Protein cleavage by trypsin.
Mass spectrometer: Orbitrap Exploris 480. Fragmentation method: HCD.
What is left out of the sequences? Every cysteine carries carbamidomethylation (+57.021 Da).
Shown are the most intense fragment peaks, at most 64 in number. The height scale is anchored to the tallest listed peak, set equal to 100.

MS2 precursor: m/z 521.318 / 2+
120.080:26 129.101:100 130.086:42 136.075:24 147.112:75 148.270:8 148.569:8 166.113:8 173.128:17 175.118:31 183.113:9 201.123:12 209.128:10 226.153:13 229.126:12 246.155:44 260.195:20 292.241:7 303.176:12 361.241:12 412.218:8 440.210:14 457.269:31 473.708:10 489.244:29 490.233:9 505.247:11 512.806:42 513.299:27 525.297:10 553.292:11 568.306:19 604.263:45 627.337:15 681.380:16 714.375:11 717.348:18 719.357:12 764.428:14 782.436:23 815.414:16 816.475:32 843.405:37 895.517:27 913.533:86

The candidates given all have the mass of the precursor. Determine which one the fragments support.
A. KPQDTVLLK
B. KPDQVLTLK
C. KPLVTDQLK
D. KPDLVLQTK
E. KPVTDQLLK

Which one? B, KPDQVLTLK. Per candidate, the matched b and y ions number 8 for A, 11 for B, 8 for C, 6 for D and 8 for E.

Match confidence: 99%
What each peak is:
129.101,y1-H2O
130.086,y1-NH3
147.112,y1
209.128,b2-NH3
226.153,b2
260.195,y2
361.241,y3
440.210,internal PDQV
457.269,y8++
512.806,prec-NH3++
553.292,internal PDQVL
568.306,b5
681.380,b6
764.428,b7-H2O
782.436,b7
816.475,y7
895.517,b8
913.533,y8